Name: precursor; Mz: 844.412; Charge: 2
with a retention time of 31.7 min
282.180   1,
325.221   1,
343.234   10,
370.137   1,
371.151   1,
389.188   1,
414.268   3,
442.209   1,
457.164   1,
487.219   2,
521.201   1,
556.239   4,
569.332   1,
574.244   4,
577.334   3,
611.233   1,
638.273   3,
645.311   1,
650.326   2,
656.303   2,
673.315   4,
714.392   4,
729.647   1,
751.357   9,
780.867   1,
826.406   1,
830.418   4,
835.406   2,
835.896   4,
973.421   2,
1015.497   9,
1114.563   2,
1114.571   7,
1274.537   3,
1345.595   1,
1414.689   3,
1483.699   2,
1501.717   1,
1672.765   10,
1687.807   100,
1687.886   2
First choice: SVSDGQVWDHYAPVK [very high]
Molecular formula: C76H110N20O24
Calculated monoisotopic mass: 1686.8002 Da
Matched intensity: 81%
Protein: Glucoamylase (CCNA_02365, A0A0H3C8W2)
Protein's organism: Caulobacter vibrioides
Measured neutral mass: 1686.809 Da
Stretches of unproven order: S1-V2, G5-Q6, W8-D9, P13-K15
Interpreted peaks:
mz,ion
343.234,y3
414.268,y4
577.334,y5
714.392,y6
1015.497,y8
1114.571,y9
650.326,y11²⁺
1414.689,y12
1501.717,y13
751.357,y13²⁺
574.244,b6
673.315,b7
556.239,b10²⁺
1274.537,b11
1345.595,b12
325.221,y3-H2O
1483.699,y13-H2O
371.151,b4-H2O
835.406,p-H2O²⁺
835.896,p-NH3²⁺
1687.807,p

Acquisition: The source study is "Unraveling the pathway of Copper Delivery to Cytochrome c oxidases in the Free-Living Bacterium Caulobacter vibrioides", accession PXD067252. The sample comes from Caulobacter vibrioides NA1000. Recorded for this sample: strain: NA1000; material: whole cells. The proteins had been digested by trypsin. Which instrument? timsTOF Pro.